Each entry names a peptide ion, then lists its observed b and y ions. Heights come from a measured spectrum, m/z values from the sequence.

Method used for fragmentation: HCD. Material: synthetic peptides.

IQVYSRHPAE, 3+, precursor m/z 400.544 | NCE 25
148.060=197 [y(1)], 219.098=84 [y(2)], 242.150=295 [b(2)], 316.150=549 [y(3)], 341.218=28 [b(3)]
348.675=28 [y(6)++], 374.211=14 [b(6)++], 430.206=197 [y(7)++], 442.741=239 [b(7)++], 453.209=14 [y(4)]
479.741=999 [y(8)++], 491.267=28 [b(8)++], 526.785=84 [b(9)++], 543.770=774 [y(9)++], 609.310=28 [y(5)]
696.342=197 [y(6)], 747.415=42 [b(6)], 859.406=295 [y(7)], 884.474=28 [b(7)], 958.474=28 [y(8)]

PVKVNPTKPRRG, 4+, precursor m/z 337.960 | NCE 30
197.128=70 [b(2)], 243.151=40 [y(4)++], 271.168=150 [y(7)+++], 307.198=90 [y(5)++], 325.223=50 [b(3)]
357.722=270 [y(6)++], 384.904=120 [y(10)+++], 406.248=999 [y(7)++], 417.926=60 [y(11)+++], 424.292=120 [b(4)]
463.270=350 [y(8)++], 485.294=40 [y(4)], 512.804=799 [y(9)++], 576.852=180 [y(10)++], 714.437=30 [y(6)]

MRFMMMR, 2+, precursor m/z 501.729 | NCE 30
175.119=719 [y(1)], 288.149=190 [b(2)], 306.159=40 [y(2)], 436.209=120 [y(6)++], 437.200=120 [y(3)]
566.258=200 [b(4)], 568.240=260 [y(4)], 697.298=470 [b(5)], 715.309=999 [y(5)], 828.339=310 [b(6)]

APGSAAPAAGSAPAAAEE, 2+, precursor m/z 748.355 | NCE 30
148.060=200 [y(1)], 169.097=300 [b(2)], 226.119=20 [b(3)], 277.103=210 [y(2)], 313.151=80 [b(4)]
348.140=120 [y(3)], 384.188=280 [b(5)], 419.177=50 [y(4)], 455.225=699 [b(6)], 490.214=10 [y(5)]
552.278=100 [b(7)], 587.267=639 [y(6)], 623.315=260 [b(8)], 658.304=60 [y(7)], 694.352=310 [b(9)]
745.336=10 [y(8)], 751.373=60 [b(10)], 838.405=220 [b(11)], 909.442=999 [b(12)], 1006.495=20 [b(13)]
1041.485=70 [y(12)], 1077.532=170 [b(14)], 1148.569=130 [b(15)], 1219.607=100 [b(16)]

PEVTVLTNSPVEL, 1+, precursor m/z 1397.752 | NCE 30
227.103=490 [b(2)], 326.171=999 [b(3)], 427.219=529 [b(4)], 457.266=450 [y(4)], 526.287=609 [b(5)]
544.298=150 [y(5)], 639.371=450 [b(6)], 740.419=110 [b(7)], 759.388=80 [y(7)], 854.462=160 [b(8)]
872.472=80 [y(8)], 941.494=340 [b(9)]

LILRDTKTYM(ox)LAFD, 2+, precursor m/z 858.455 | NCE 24
227.175=106 [b(2)], 281.113=85 [y(2)], 352.150=42 [y(3)], 465.234=64 [y(4)], 496.361=106 [b(4)]
611.388=170 [b(5)], 626.342=149 [b(10)++], 682.884=404 [b(11)++], 712.435=149 [b(6)], 718.403=999 [b(12)++]
745.371=64 [y(12)++], 791.937=850 [b(13)++], 840.530=170 [b(7)], 941.578=128 [b(8)], 1104.641=128 [b(9)]
1105.523=64 [y(9)], 1251.677=85 [b(10)]

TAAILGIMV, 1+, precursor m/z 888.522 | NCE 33
173.092=200 [b(2)], 244.129=999 [b(3)], 249.127=200 [y(2)], 357.213=559 [b(4)], 470.297=70 [b(5)]
527.319=519 [b(6)], 532.316=20 [y(5)], 640.403=80 [b(7)]

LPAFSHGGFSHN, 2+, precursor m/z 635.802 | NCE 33
133.061=50 [y(1)], 211.144=150 [b(2)], 270.120=140 [y(2)], 282.181=140 [b(3)], 357.152=70 [y(3)]
378.165=40 [y(7)++], 421.681=30 [y(8)++], 429.250=30 [b(4)], 495.215=130 [y(9)++], 504.220=90 [y(4)]
516.282=20 [b(5)], 530.733=130 [y(10)++], 561.242=80 [y(5)], 569.775=70 [b(11)++], 579.260=999 [y(11)++]
618.263=240 [y(6)], 653.341=40 [b(6)], 755.322=160 [y(7)], 767.383=10 [b(8)], 842.354=230 [y(8)]
914.452=40 [b(9)], 989.422=140 [y(9)], 1001.484=90 [b(10)], 1060.459=240 [y(10)], 1157.512=70 [y(11)]

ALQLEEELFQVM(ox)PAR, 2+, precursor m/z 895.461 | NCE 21
175.119=110 [y(1)], 185.128=50 [b(2)], 313.187=250 [b(3)], 343.209=999 [y(3)], 426.271=150 [b(4)]
490.244=869 [y(4)], 555.314=210 [b(5)], 589.313=410 [y(5)], 684.356=150 [b(6)], 717.371=629 [y(6)]
739.371=20 [y(12)++], 803.401=190 [y(13)++], 813.399=350 [b(7)], 864.440=729 [y(7)], 926.483=519 [b(8)]
977.524=290 [y(8)], 1073.551=420 [b(9)], 1106.566=210 [y(9)], 1201.610=210 [b(10)], 1235.609=270 [y(10)]
1300.678=440 [b(11)], 1364.651=170 [y(11)], 1447.714=270 [b(12)], 1477.736=110 [y(12)], 1615.804=30 [b(14)]